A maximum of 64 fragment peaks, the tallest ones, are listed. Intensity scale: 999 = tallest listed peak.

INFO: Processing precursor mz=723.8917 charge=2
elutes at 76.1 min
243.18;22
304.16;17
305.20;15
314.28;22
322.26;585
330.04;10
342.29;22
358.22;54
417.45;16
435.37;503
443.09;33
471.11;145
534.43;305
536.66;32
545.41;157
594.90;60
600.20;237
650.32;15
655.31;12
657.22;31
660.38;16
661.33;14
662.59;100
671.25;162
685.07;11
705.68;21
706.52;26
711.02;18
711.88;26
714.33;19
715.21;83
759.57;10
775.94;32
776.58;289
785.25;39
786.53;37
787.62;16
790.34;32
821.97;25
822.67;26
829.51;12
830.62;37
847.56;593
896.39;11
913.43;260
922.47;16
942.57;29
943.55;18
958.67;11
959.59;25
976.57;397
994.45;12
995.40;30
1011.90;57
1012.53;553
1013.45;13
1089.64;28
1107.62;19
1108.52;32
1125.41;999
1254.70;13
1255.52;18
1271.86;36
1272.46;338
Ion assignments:
- y2 +FR, 322.26
- y3 +I, 435.37
- y4 +V, 534.43
- y5 +Q, 662.59
- y6 +N, 776.58
- y7 +A, 847.56
- y8 +E, 976.57
- y9 +L, 1089.64
- y9²⁺, 545.41
- y10²⁺ +V, 594.90
- b3 +(pyro)-QFV, 358.22
- b4 +L, 471.11
- b5 +E, 600.20
- b6 +A, 671.25
- b7 +N, 785.25
- b8 +Q, 913.43
- b9 +V, 1012.53
- b10 +I, 1125.41
- b11 +F, 1272.46
- y7-NH3, 830.62
- y8-NH3, 959.59
- b9-NH3, 995.40
- b10-NH3, 1108.52
- prec-H2O²⁺, 715.21
- b9+i, 1013.45
Peptide: (pyro)-QFVLEANQVIFR (high)
PTMs: cyclisation to pyroglutamate on the N-terminus | Formula: C68H103N17O18 | Bonds covered: 10 of 11 | From protein: DUF4251 domain-containing protein (BatF92_14120, A0A0P0FC02) | Position in protein: 67-78 | Species: Bacteroides thetaiotaomicron | Precursor neutral mass: 1445.769 Da | Stretches of unproven order: Q1-F2

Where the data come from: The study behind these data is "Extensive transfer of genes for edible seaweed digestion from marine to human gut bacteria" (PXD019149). Sampled organism(s): Bacteroides thetaiotaomicron. Conditions of this sample: strain: 3731. The proteins underwent trypsin digestion. Mass spectrometer: LTQ Orbitrap Classic. Fragmentation method: CID. Fragment masses are of low resolution, good to about 0.5 m/z.